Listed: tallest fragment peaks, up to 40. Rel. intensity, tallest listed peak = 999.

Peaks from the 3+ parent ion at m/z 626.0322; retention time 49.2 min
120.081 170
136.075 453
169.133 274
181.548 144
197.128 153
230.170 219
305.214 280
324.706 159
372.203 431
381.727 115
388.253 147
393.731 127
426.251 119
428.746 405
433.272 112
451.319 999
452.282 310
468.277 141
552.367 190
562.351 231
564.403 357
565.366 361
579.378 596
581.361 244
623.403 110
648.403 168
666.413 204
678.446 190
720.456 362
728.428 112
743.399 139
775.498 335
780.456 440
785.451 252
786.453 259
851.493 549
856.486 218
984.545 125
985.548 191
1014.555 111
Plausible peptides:
1) [TMTpro]-FLTNAYSPVQK[TMTpro] [99%]
Modifications: a TMTpro tag on the N-terminus and a TMTpro tag on K11
Formula: C75[13C]14H140N16[15N]4O23
Calculated monoisotopic mass: 1875.0751 Da
Bond coverage: 10 of 10
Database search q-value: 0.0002
Protein match: PiggyBac transposable element-derived protein 5 (Pgbd5, D3YZI9)
Residues: 413-423
Species: Mus musculus
Precursor neutral mass: 1875.075 Da
Assigned peaks: imm. F 120.081 | imm. Y 136.075 | int(PV-CO) 169.133 | int(PV) 197.128 | intact tag 305.214 | y(4)++ 388.253 | y(1) 451.319 | b(1) 452.282 | y(2)-NH3 562.351 | b(2) 565.366 | y(2) 579.378 | b(3)-H2O 648.403 | b(3) 666.413 | y(3) 678.446 | y(4) 775.498 | b(4) 780.456 | b(5) 851.493 | b(6) 1014.555

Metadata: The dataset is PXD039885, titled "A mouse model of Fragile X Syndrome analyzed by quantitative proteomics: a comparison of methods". The sample was prepared from Mus musculus. Sample details: material: cerebellum; tmt mix: wild type and Fmr1 knockout. Peptides were generated by digestion with trypsin. Note that the data were acquired on Orbitrap Eclipse with HCD fragmentation.